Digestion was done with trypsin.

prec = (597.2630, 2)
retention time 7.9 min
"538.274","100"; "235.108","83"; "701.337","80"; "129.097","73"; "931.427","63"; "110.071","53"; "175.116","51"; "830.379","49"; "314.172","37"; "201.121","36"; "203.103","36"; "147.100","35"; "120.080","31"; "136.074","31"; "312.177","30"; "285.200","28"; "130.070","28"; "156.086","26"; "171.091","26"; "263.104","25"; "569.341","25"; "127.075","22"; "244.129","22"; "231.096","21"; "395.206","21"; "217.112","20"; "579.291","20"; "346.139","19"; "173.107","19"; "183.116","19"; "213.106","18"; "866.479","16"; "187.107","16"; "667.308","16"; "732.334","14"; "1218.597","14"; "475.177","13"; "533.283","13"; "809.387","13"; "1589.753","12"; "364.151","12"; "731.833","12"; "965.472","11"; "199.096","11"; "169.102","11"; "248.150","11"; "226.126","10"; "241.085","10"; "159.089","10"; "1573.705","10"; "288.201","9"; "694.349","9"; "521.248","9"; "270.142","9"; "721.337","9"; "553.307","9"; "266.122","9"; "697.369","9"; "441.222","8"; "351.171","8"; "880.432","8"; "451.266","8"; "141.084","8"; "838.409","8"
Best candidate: DFTEYPEHR [99%]
Molecular formula: C53H72N14O18
Precursor error: -2.9 ppm
Bond coverage: 7 of 8
Measured neutral mass: 1192.511 Da
Residues whose order the peaks leave open: D1-F2
Labelled peaks:
"538.274","100" = y4; "235.108","83" = a2; "701.337","80" = y5; "129.097","73" = unknown; "931.427","63" = y7; "110.071","53" = immonium H; "175.116","51" = y1; "830.379","49" = y6; "314.172","37" = unknown; "201.121","36" = unknown; "203.103","36" = internal TE-CO; "147.100","35" = unknown; "120.080","31" = immonium F; "136.074","31" = immonium Y; "312.177","30" = y2; "285.200","28" = unknown; "130.070","28" = unknown; "156.086","26" = unknown; "171.091","26" = unknown; "263.104","25" = b2; "569.341","25" = unknown; "127.075","22" = unknown; "244.129","22" = unknown; "231.096","21" = internal TE; "395.206","21" = unknown; "217.112","20" = unknown; "579.291","20" = unknown; "346.139","19" = b3-H2O; "173.107","19" = unknown; "183.116","19" = unknown; "213.106","18" = unknown; "866.479","16" = unknown; "187.107","16" = unknown; "667.308","16" = unknown; "732.334","14" = unknown; "1218.597","14" = unknown; "475.177","13" = b4-H2O; "533.283","13" = unknown; "809.387","13" = unknown; "1589.753","12" = unknown; "364.151","12" = b3; "731.833","12" = unknown; "965.472","11" = unknown; "199.096","11" = unknown; "169.102","11" = unknown; "248.150","11" = unknown; "226.126","10" = unknown; "241.085","10" = unknown; "159.089","10" = unknown; "1573.705","10" = unknown; "288.201","9" = unknown; "694.349","9" = unknown; "521.248","9" = y4-NH3; "270.142","9" = unknown; "721.337","9" = unknown; "553.307","9" = unknown; "266.122","9" = unknown; "697.369","9" = unknown; "441.222","8" = y3; "351.171","8" = y5^2; "880.432","8" = unknown; "451.266","8" = unknown; "141.084","8" = unknown; "838.409","8" = unknown